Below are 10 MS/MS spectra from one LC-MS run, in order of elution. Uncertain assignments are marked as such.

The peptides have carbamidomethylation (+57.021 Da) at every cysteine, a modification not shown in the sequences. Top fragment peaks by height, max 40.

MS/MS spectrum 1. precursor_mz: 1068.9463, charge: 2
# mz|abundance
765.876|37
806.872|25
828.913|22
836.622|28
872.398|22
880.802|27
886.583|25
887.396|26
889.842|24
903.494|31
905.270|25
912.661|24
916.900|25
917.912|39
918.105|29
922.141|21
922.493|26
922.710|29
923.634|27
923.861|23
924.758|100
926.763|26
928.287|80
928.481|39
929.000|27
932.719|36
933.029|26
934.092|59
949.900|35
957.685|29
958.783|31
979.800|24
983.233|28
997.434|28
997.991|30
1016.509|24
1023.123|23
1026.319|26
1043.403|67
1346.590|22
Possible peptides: unassigned
Neutral mass: 2135.878 Da

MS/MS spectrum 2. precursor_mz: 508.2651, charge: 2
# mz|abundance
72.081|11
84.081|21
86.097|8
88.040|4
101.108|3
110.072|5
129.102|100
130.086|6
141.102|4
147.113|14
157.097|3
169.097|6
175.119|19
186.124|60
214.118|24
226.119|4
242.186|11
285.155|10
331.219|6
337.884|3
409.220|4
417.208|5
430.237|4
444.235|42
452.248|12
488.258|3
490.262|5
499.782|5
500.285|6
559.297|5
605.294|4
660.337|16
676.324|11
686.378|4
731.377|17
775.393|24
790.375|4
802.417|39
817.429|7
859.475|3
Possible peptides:
- NVAATANAQR: 0.85
Elemental formula: C40H70N16O15; Precursor error: -4.9 ppm; Explained intensity: 38%; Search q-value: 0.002; Neutral mass: 1014.516 Da; Order not shown by the fragments: N1-V2, N7-Q9
Interpreted peaks: [(175.119, "y(1)"), (488.258, "y(4)"), (559.297, "y(5)"), (660.337, "y(6)"), (731.377, "y(7)"), (802.417, "y(8)"), (214.118, "b(2)"), (285.155, "b(3)"), (186.124, "a(2)"), (72.081, "immonium V")]

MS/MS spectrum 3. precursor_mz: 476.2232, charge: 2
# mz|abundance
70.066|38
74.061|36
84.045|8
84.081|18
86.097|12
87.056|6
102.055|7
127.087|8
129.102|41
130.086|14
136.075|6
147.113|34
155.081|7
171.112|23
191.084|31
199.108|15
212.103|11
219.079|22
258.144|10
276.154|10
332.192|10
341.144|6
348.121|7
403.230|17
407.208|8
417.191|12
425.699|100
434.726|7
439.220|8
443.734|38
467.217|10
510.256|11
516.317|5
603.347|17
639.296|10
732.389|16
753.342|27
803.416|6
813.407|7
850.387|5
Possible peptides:
- NPETAYEK: 0.95
Elemental formula: C41H62N10O16; Precursor error: -2.8 ppm; Explained intensity: 40%; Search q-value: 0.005; Neutral mass: 950.432 Da; Order not shown by the fragments: N1-P2
Interpreted peaks: [(147.113, "y(1)"), (276.154, "y(2)"), (439.220, "y(3)"), (510.256, "y(4)"), (212.103, "b(2)"), (341.144, "b(3)"), (129.102, "y(1)-18"), (130.086, "y(1)-17"), (258.144, "y(2)-18"), (87.056, "a(1)"), (467.217, "prec-18(2+)"), (70.066, "immonium P"), (74.061, "immonium T"), (84.045, "immonium E-18"), (84.081, "immonium K-17"), (102.055, "immonium E"), (136.075, "immonium Y")]

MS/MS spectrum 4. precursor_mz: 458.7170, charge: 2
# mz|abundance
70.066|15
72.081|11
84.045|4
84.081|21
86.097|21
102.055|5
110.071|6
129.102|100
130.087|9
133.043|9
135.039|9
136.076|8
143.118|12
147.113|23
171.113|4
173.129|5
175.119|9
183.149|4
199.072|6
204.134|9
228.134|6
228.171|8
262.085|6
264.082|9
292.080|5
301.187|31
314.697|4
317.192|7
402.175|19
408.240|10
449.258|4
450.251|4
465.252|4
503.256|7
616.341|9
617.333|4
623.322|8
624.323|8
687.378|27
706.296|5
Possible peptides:
- LPADCANR: 0.55
- HFEANNGK: 0.20
Neutral mass: 915.419 Da
Interpreted peaks (first sequence): [(175.119, "y(1)"), (706.296, "y(6)"), (402.175, "y(7)(2+)"), (183.149, "a(2)"), (70.066, "immonium P"), (86.097, "immonium L/I"), (133.043, "immonium C(cam)")]

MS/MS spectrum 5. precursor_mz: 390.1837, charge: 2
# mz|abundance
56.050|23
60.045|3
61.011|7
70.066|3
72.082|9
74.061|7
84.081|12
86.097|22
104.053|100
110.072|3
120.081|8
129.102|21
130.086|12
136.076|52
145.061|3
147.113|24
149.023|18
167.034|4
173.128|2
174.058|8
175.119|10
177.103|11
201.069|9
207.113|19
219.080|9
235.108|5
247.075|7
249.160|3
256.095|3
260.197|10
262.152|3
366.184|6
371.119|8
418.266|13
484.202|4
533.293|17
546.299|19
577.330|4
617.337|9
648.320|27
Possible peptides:
- MDDTGIK: 0.90
Elemental formula: C31H54N8O13S; Precursor error: -0.3 ppm; Explained intensity: 52%; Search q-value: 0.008; Neutral mass: 778.353 Da; Order not shown by the fragments: T4-G5
Interpreted peaks: [(147.113, "y(1)"), (260.197, "y(2)"), (418.266, "y(4)"), (533.293, "y(5)"), (648.320, "y(6)"), (247.075, "b(2)"), (129.102, "y(1)-18"), (130.086, "y(1)-17"), (219.080, "a(2)"), (74.061, "immonium T"), (84.081, "immonium K-17"), (86.097, "immonium L/I"), (104.053, "immonium M")]

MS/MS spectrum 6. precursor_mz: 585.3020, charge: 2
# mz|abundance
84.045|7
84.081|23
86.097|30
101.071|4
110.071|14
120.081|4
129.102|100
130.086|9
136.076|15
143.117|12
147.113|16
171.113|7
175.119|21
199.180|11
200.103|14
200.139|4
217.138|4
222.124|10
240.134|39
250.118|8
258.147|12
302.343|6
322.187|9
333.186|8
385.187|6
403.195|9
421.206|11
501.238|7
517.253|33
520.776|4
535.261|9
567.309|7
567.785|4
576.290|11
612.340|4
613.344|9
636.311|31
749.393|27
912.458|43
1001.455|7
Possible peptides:
- KEYLSDMKR: 0.75
Neutral mass: 1168.589 Da
Interpreted peaks: [(175.119, "y(1)"), (636.311, "y(5)"), (749.393, "y(6)"), (912.458, "y(7)"), (258.147, "b(2)"), (421.206, "b(3)"), (240.134, "b(2)-18"), (403.195, "b(3)-18"), (576.290, "prec-18(2+)"), (84.045, "immonium E-18"), (84.081, "immonium K-17"), (86.097, "immonium L/I"), (136.076, "immonium Y")]

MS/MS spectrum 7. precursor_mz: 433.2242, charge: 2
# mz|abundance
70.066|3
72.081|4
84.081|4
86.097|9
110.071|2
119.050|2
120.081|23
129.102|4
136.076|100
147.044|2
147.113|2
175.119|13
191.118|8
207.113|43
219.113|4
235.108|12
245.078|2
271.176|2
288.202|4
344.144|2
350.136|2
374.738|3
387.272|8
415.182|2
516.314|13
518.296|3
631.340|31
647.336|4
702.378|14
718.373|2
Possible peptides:
- YADEVIR: 0.95
Elemental formula: C38H60N10O13; Precursor error: -0.3 ppm; Explained intensity: 80%; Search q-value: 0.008; Neutral mass: 864.434 Da; Order not shown by the fragments: none
Interpreted peaks: [(175.119, "y(1)"), (288.202, "y(2)"), (387.272, "y(3)"), (516.314, "y(4)"), (631.340, "y(5)"), (702.378, "y(6)"), (235.108, "b(2)"), (350.136, "b(3)"), (271.176, "y(2)-17"), (207.113, "a(2)"), (245.078, "int(DE)"), (344.144, "int(DEV)"), (415.182, "int(ADEV)"), (72.081, "immonium V"), (86.097, "immonium L/I"), (136.076, "immonium Y")]

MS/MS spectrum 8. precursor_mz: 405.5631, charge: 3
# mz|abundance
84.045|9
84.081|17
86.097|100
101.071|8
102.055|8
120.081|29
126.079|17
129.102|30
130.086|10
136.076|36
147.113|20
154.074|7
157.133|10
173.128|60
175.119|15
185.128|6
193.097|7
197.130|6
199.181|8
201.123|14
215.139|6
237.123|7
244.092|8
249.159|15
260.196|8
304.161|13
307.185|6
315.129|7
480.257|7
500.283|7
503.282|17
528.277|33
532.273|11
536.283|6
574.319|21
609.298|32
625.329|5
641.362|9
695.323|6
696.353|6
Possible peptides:
- IEERLNAELK: 0.75
Neutral mass: 1213.667 Da
Interpreted peaks: [(147.113, "y(1)"), (260.196, "y(2)"), (574.319, "y(5)"), (528.277, "b(4)"), (641.362, "b(5)"), (129.102, "y(1)-18"), (130.086, "y(1)-17"), (215.139, "a(2)"), (500.283, "a(4)"), (315.129, "int(NAE)"), (84.045, "immonium E-18"), (84.081, "immonium K-17"), (86.097, "immonium L/I"), (102.055, "immonium E")]

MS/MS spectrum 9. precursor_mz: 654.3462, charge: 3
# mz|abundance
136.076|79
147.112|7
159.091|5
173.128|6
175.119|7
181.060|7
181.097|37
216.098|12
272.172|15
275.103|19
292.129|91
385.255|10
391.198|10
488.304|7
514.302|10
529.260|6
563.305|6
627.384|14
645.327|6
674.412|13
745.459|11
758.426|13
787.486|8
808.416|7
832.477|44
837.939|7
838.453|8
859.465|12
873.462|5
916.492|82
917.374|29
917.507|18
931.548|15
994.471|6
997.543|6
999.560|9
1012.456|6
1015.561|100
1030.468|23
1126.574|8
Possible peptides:
- SQAPYGEKTPDPLLAAFR: 0.35
Neutral mass: 1960.017 Da
Interpreted peaks: [(175.119, "y(1)"), (787.486, "y(7)"), (999.560, "y(9)"), (837.939, "y(15)(2+)"), (873.462, "y(16)(2+)"), (216.098, "b(2)"), (136.076, "immonium Y")]

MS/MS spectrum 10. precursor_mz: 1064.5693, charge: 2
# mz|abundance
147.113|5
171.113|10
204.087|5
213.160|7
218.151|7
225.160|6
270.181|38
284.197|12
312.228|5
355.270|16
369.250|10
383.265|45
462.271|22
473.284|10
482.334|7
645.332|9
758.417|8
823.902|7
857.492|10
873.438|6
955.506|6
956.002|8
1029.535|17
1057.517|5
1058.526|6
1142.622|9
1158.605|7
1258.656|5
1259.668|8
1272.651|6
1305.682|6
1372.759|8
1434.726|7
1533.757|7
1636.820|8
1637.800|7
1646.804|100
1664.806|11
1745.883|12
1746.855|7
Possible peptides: not identified
Neutral mass: 2127.124 Da

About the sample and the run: The proteins had been digested by trypsin.